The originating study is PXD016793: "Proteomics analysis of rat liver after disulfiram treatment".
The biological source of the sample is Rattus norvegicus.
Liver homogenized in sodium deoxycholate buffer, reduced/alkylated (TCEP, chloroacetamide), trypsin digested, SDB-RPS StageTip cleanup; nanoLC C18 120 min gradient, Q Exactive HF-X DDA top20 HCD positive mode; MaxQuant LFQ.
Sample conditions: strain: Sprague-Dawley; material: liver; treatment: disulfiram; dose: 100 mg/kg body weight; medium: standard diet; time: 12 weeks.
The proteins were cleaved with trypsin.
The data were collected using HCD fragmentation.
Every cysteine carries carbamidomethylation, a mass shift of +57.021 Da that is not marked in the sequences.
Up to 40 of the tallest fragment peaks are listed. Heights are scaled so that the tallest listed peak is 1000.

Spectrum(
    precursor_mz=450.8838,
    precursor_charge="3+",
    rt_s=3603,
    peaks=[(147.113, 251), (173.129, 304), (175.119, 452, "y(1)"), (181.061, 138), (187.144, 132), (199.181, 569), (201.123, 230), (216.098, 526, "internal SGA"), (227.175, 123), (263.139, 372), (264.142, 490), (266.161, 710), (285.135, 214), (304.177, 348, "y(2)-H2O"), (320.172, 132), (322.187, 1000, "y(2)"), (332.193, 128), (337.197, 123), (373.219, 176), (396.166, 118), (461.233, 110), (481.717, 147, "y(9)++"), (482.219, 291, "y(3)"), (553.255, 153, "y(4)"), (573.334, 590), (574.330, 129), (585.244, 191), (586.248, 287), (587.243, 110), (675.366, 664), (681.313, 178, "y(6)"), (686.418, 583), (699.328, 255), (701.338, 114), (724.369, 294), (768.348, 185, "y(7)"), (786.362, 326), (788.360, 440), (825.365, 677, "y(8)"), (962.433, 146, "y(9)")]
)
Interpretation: IQFHGSGAACFR, probability 99%
Modified residues: only the fixed ones | Theoretical neutral mass: 1349.6299 Da | Cleavages seen: 8 of 11 | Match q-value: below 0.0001 | Measured neutral mass: 1349.630 Da | Residues whose order the peaks leave open: I1-F3, G7-A8